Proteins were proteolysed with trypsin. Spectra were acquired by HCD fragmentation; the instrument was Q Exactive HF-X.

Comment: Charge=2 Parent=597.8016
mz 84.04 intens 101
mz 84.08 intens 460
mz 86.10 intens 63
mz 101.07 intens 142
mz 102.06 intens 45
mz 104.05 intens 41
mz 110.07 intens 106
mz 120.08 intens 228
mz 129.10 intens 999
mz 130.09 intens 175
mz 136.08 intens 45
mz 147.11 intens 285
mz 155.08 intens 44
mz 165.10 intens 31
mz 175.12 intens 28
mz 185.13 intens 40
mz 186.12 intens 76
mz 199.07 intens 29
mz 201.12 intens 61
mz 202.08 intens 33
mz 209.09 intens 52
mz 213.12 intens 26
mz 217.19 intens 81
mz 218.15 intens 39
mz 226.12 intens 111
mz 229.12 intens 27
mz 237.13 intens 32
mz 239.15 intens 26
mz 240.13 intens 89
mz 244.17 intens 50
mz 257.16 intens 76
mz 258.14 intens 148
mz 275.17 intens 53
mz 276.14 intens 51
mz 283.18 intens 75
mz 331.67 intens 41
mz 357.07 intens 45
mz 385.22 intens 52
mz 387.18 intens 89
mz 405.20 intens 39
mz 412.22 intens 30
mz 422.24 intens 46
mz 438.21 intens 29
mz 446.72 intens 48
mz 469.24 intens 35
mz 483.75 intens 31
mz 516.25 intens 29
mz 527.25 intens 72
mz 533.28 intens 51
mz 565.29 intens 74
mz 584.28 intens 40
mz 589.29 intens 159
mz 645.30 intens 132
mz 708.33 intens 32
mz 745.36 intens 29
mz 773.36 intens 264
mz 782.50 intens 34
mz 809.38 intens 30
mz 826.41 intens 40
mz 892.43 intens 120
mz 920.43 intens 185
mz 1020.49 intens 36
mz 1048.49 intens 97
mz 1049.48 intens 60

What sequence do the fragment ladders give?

Precursor m/z 597.8016 at 2+ works out to 1193.589 Da neutral mass.

y ions: C-terminus first, starting mass water plus a proton (19.018):
y1 147.11: +128.09 = K
y2 275.17: +128.06 = Q
y3 422.24: +147.07 = F
The gap from the last y ion to the whole peptide (MH+) is 772.36, which corresponds to a gap, not read here

b-ion ladder, read starting at the N-terminus, from a single proton (1.007):
b2 229.12: +228.11 = a gap consistent with D + L/I, or E + V, or M + P
b3 385.22: +156.10 = R
b4 516.25: +131.03 = M
b5 645.30: +129.05 = E
b6 773.36: +128.06 = Q
b7 920.43: +147.07 = F
b8 1048.49: +128.06 = Q
Mass difference, last b ion to MH+ minus H2O: 128.10 = K

So far the sequence reads <gap 228.11>RMEQFQK, with masses in place of the unread parts.

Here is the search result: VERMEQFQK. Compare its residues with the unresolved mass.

Gap 228.11 -> VE (228.111)
The peptide's calculated mass is 1193.586 Da.

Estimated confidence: 99%
Annotation: 129.10 y1-H2O, 84.08 imm(K-NH3), 147.11 y1, 773.36 b6, 120.08 imm(F), 920.43 b7, 130.09 y1-NH3, 589.29 precursor-NH3^2, 258.14 y2-NH3, 101.07 imm(Q), 645.30 b5, 892.43 a7, 84.04 imm(E-H2O), 1048.49 b8, 387.18 b6^2, 257.16 y2-H2O, 201.12 a2, 275.17 y2, 385.22 b3, 533.28 y4-NH3, 422.24 y3, 102.06 imm(E), 104.05 imm(M), 1020.49 a8, 483.75 y7^2, 745.36 a6, 516.25 b4, 229.12 b2